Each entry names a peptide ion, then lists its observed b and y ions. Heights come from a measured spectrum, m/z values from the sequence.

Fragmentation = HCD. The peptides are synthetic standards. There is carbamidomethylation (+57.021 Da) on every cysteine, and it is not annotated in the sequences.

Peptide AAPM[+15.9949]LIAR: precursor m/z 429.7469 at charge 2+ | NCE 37
472.324, 100 <y4>
358.710, 42 <y6++>
619.360, 36 <y5>
175.119, 29 <y1>
246.156, 17 <y2>
143.081, 16 <b2>
716.412, 8 <y6>
310.183, 1 <y5++>
240.134, 1 <b3>
394.228, 1 <y7++>
387.170, 1 <b4>
236.666, 1 <y4++>
787.449, 1 <y7>

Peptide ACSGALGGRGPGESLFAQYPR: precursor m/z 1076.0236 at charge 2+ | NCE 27
981.515, 100 <y8>
1170.532, 96 <b13>
1321.654, 89 <y12>
272.172, 67 <y2>
830.394, 64 <b9>
1264.632, 37 <y11>
1517.717, 37 <b16>
1879.876, 35 <b19>
858.910, 33 <b18++>
1257.564, 32 <b14>
435.235, 32 <y3>
960.490, 32 <y19++>
584.293, 31 <y10++>
1716.812, 28 <b18>
175.119, 25 <y1>

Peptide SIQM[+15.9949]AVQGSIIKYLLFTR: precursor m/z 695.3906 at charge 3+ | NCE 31
812.466, 100 <y6>
804.977, 96 <y14++>
878.495, 95 <y15++>
769.459, 82 <y13++>
719.924, 75 <y12++>
942.524, 71 <y16++>
201.123, 70 <b2>
940.561, 63 <y7>
655.895, 53 <y11++>
175.119, 51 <y1>
536.319, 43 <y4>
649.403, 40 <y5>
1310.783, 38 <y11>
1053.646, 36 <y8>
423.235, 28 <y3>
329.182, 27 <b3>
1438.842, 25 <y12>
831.468, 20 <b15++>
470.784, 20 <y7++>
1253.762, 18 <y10>
547.254, 17 <b5>
1166.730, 16 <y9>
276.167, 12 <y2>

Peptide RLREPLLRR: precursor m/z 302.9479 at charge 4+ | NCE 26
351.561, 100 <y8+++>
327.724, 98 <y5++>
383.240, 52 <b6++>
175.119, 47 <y1>
278.172, 44 <b4++>
345.558, 37 <b8+++>
392.245, 33 <y6++>
326.698, 30 <b5++>
213.650, 20 <b3++>
270.192, 11 <b2>
222.656, 9 <y3++>
439.782, 8 <b7++>
279.198, 7 <y4++>
444.304, 5 <y3>
331.220, 4 <y2>
313.866, 4 <y7+++>
218.818, 3 <y5+++>
426.294, 3 <b3>
557.388, 2 <y4>
526.838, 1 <y8++>
166.114, 1 <y2++>
255.829, 1 <b6+++>

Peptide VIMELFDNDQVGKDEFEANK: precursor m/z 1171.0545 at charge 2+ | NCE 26
1037.490, 100 <y9>
1064.978, 94 <y18++>
473.243, 70 <b4>
332.193, 60 <y3>
586.327, 56 <b5>
261.156, 53 <y2>
848.422, 44 <b7>
852.373, 44 <y7>
737.346, 44 <y6>
1264.617, 44 <y11>
934.937, 39 <y16++>
1136.558, 37 <y10>
1077.492, 36 <b9>
1304.619, 36 <b11>
461.235, 36 <y4>
1493.687, 35 <y13>
999.458, 35 <y17++>
213.160, 31 <b2>
608.304, 30 <y5>
733.395, 28 <b6>
1608.714, 20 <y14>
1205.551, 18 <b10>
1379.644, 18 <y12>
878.395, 17 <y15++>
344.200, 9 <b3>
1121.520, 9 <y19++>
147.113, 8 <y1>
1098.002, 8 <b19++>
962.465, 7 <b8>
1604.762, 6 <b14>
980.468, 6 <y8>
747.347, 6 <y13++>
804.860, 6 <y14++>
867.406, 5 <b15++>
1005.462, 5 <b17++>

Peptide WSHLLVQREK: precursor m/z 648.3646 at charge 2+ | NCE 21
511.809, 100 <y8++>
772.468, 34 <y6>
659.383, 26 <y5>
575.312, 22 <b9++>
524.262, 21 <b4>
885.552, 21 <y7>
637.346, 18 <b5>
560.315, 18 <y4>
411.178, 17 <b3>
555.325, 17 <y9++>
736.414, 11 <b6>
147.113, 9 <y1>
1149.616, 7 <b9>
432.257, 5 <y3>

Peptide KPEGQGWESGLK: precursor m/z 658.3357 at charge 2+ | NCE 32
1187.569, 100 <y11>
594.288, 98 <y11++>
961.474, 58 <y9>
404.250, 52 <y4>
147.113, 51 <y1>
1090.516, 46 <y10>
226.155, 38 <b2>
776.394, 32 <y7>
1056.474, 26 <b10>
1169.559, 26 <b11>
533.293, 19 <y5>
317.218, 18 <y3>
912.421, 16 <b8>
260.197, 15 <y2>
355.198, 14 <b3>
783.378, 9 <b7>
585.283, 8 <b11++>
719.372, 7 <y6>
904.452, 6 <y8>
597.299, 6 <b6>
999.453, 5 <b9>
528.741, 3 <b10++>
392.193, 1 <b7++>
456.714, 1 <b8++>
545.762, 1 <y10++>

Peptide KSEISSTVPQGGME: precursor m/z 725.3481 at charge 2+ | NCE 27
618.255, 100 <y6>
832.441, 61 <b8>
148.060, 13 <y1>
586.301, 11 <b12++>
279.101, 11 <y2>
1171.595, 10 <b12>
1057.552, 8 <b10>
458.261, 6 <b4>
651.822, 6 <b13++>
717.324, 6 <y7>
733.373, 6 <b7>
393.144, 6 <y4>
1114.574, 4 <b11>
557.791, 3 <b11++>
545.293, 3 <b5>
521.202, 3 <y5>
632.325, 3 <b6>
336.122, 2 <y3>
1302.636, 2 <b13>
929.494, 1 <b9>
818.371, 1 <y8>
345.177, 1 <b3>
216.134, 1 <b2>

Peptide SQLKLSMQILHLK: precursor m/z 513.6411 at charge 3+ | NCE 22
662.413, 100 <y11++>
510.340, 37 <y4>
623.424, 34 <y5>
216.098, 31 <b2>
458.750, 22 <b8++>
485.281, 20 <y8++>
605.871, 16 <y10++>
916.492, 14 <b8>
751.482, 12 <y6>
147.113, 11 <y1>
397.256, 9 <y3>
657.393, 8 <b6>
376.245, 8 <y6++>
515.292, 7 <b9++>
788.433, 6 <b7>
312.216, 6 <y5++>
329.182, 5 <b3>
260.197, 3 <y2>
541.823, 2 <y9++>
441.765, 2 <y7++>

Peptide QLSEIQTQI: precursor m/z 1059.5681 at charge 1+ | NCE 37
242.150, 100 <b2>
458.225, 32 <b4>
329.182, 15 <b3>
260.160, 12 <y2>

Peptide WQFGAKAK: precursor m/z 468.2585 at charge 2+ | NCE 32
147.113, 100 <y1>
621.372, 39 <y6>
749.430, 15 <y7>
315.145, 15 <b2>
218.150, 12 <y2>
474.303, 11 <y5>
375.219, 7 <y7++>

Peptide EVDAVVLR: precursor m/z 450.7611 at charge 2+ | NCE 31
672.404, 100 <y6>
387.271, 77 <y3>
486.340, 56 <y4>
557.377, 41 <y5>
175.119, 26 <y1>
288.203, 23 <y2>
229.118, 6 <b2>
771.472, 3 <y7>
344.145, 2 <b3>
243.674, 2 <y4++>
415.182, 2 <b4>
514.251, 1 <b5>
279.192, 1 <y5++>